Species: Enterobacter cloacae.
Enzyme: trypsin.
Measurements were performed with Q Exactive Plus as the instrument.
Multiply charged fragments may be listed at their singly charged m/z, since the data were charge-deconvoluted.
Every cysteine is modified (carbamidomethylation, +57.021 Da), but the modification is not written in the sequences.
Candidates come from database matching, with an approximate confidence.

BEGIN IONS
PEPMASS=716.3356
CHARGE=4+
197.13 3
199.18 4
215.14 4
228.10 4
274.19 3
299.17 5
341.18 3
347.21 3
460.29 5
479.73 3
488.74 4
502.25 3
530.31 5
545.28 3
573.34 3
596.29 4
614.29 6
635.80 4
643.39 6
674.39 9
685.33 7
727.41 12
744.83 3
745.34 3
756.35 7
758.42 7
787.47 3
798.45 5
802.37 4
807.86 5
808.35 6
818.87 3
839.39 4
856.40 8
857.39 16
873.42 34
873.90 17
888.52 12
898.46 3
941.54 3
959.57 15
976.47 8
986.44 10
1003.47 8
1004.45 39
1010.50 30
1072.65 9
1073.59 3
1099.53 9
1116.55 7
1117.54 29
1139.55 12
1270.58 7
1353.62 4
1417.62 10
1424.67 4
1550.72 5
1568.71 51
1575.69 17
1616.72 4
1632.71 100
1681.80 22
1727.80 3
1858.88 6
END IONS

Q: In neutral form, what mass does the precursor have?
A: The calculation (m/z − 1.00728) × 4 returns 2861.313 Da.

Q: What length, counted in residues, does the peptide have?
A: It has 26 residues.

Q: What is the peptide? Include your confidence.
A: ELSHFAN[+0.9840]GFLIGSAM[+15.9949]MEHDDLNAAVR (prob. 90%)

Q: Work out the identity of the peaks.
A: [(215.14, "a2"), (274.19, "y2"), (299.17, "internal LNA"), (530.31, "y5"), (596.29, "b5-H2O"), (614.29, "b5"), (635.80, "y11++"), (643.39, "y6"), (685.33, "b6"), (744.83, "y13++"), (758.42, "y7"), (807.86, "y15-H2O++"), (808.35, "y15-NH3++"), (857.39, "b8"), (873.42, "y16++"), (986.44, "b9-H2O"), (1003.47, "y18++"), (1004.45, "b9"), (1010.50, "y9"), (1099.53, "b10-H2O"), (1117.54, "b10"), (1139.55, "y10"), (1270.58, "y11"), (1353.62, "y12-CH4SO"), (1417.62, "y12"), (1424.67, "y13-CH4SO"), (1568.71, "y15-CH4SO"), (1575.69, "y14"), (1632.71, "y15"), (1681.80, "y16-CH4SO"), (1727.80, "y16-H2O"), (1858.88, "y17")]